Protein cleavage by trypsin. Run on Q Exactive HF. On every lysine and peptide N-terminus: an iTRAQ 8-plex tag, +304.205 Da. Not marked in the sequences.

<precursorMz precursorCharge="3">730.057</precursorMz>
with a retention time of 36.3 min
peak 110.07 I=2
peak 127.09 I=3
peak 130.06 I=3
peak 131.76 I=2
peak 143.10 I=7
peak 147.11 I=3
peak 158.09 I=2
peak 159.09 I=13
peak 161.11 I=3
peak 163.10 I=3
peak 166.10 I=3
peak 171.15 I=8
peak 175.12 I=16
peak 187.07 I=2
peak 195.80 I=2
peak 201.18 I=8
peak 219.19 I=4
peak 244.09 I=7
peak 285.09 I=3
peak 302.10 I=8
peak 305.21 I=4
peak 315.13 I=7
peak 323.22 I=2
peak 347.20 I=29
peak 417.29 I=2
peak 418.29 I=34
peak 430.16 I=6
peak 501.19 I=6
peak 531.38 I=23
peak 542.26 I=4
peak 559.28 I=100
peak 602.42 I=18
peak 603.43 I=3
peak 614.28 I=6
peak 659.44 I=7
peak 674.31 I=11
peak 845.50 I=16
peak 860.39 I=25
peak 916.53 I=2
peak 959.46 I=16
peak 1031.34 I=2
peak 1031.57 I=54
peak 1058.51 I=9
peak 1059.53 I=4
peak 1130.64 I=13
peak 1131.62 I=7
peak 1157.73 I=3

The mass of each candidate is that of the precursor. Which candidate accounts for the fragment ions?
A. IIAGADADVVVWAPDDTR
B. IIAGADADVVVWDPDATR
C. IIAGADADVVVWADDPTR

Answer B: IIAGADADVVVWDPDATR. b and y ions matched in the spectrum: 13 for A, 15 for B and 13 for C.

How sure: very high
Fragment assignments:
158.09: y1-NH3
159.09: W immonium
175.12: y1
187.07: internal-AD
244.09: internal-GAD
302.10: internal-DAD
305.21: cleaved tag
315.13: internal-AGAD
347.20: y3
418.29: b1
531.38: b2
542.26: y5-NH3
559.28: y5
602.42: b3
659.44: b4
674.31: y6
845.50: b6
860.39: y7
916.53: b7
959.46: y8
1031.57: b8
1058.51: y9
1130.64: b9